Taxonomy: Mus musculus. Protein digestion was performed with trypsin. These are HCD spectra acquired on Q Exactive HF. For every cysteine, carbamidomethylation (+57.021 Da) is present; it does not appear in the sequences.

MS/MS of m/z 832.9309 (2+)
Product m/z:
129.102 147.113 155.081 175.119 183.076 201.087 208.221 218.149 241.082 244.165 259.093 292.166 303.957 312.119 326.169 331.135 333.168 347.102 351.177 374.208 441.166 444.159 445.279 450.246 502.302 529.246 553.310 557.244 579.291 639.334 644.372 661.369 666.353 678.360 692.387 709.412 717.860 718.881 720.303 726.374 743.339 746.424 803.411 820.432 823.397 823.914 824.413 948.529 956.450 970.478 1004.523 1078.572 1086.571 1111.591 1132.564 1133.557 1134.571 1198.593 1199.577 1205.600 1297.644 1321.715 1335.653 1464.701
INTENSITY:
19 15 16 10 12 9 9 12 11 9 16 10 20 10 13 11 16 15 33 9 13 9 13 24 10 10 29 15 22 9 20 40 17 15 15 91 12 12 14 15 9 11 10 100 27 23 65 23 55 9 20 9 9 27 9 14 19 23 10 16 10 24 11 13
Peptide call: NVHVEVYDRPSPPR 0.99
Molecular formula: C73H113N23O22
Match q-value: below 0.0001
Source protein: Titin (Ttn, A2ASS6)
Taxon: Mus musculus
Order not shown by the fragments: N1-V2, Y7-D8, P10-P13
Annotation: {"y1+": 175.119, "b3-H2O+": 333.168, "b3+": 351.177, "b4+": 450.246, "y5+": 553.310, "b5+": 579.291, "b6+": 678.360, "y6-NH3+": 692.387, "y6+": 709.412, "y12-NH3++": 717.860, "y12++": 726.374, "precursor-NH3++": 824.413, "b8+": 956.450, "y8-NH3+": 970.478, "y9+": 1086.571, "y10-NH3+": 1198.593, "y11-NH3+": 1297.644}